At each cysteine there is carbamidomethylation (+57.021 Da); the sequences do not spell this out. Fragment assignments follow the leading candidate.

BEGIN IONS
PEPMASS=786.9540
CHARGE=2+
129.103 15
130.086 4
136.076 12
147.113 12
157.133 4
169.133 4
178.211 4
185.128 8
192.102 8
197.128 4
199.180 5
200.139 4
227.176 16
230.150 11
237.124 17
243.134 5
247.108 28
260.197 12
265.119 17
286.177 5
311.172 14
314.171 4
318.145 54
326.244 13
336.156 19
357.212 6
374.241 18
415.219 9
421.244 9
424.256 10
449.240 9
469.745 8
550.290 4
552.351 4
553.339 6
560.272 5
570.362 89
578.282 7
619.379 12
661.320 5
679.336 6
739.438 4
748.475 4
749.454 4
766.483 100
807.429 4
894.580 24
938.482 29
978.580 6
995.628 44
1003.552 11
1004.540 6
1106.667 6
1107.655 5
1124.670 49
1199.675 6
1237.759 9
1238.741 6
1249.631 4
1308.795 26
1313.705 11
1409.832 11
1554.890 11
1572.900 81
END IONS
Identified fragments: 147.113 -> y(1), 260.197 -> y(2), 374.241 -> y(3), 570.362 -> y(5), 766.483 -> y(7), 894.580 -> y(8), 995.628 -> y(9), 1124.670 -> y(10), 1237.759 -> y(11), 619.379 -> y(11)(2+), 1308.795 -> y(12), 1409.832 -> y(13), 265.119 -> b(2), 336.156 -> b(3), 449.240 -> b(4), 578.282 -> b(5), 679.336 -> b(6), 807.429 -> b(7), 1003.552 -> b(9), 1199.675 -> b(11), 1313.705 -> b(12), 129.103 -> y(1)-H2O, 130.086 -> y(1)-NH3, 357.212 -> y(3)-NH3, 553.339 -> y(5)-NH3, 749.454 -> y(7)-NH3, 1106.667 -> y(10)-H2O, 247.108 -> b(2)-H2O, 318.145 -> b(3)-H2O, 560.272 -> b(5)-H2O, 661.320 -> b(6)-H2O, 237.124 -> a(2), 421.244 -> a(4), 550.290 -> a(5), 1572.900 -> prec, 157.133 -> internal AL-CO, 169.133 -> internal PV-CO, 185.128 -> internal AL, 197.128 -> internal PV, 230.150 -> internal TK, 243.134 -> internal LE, 286.177 -> internal TAL, 311.172 -> internal PVN, 314.171 -> internal ALE, 415.219 -> internal TALE, 424.256 -> internal PVNL, 136.076 -> imm. Y
Best candidate: YTALETKPVPVNLK
Certainty: near certain
Theoretical neutral mass: 1571.8923 Da
Precursor mass error: +0.7 ppm
Bond coverage: 11 of 13
Protein: Bifunctional glutamate/proline--tRNA ligase (LOC113498448, A0A7E5W0U1)
Residues: 509-522
Neutral mass: 1571.893 Da
Residues the ladder does not order: P8-V9, P10-V11

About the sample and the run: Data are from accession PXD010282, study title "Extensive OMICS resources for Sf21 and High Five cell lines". Species listed for the study: Spodoptera frugiperda and Trichoplusia ni. Sample conditions: strain: High Five; material: cells; extract: tryptic peptides, high pH reversed-phase prefractionated; method: MaxQuant Andromeda peak list, HCD FTMS. Digestion protease: trypsin. The software merged each recognised isotope cluster into one peak at charge 1.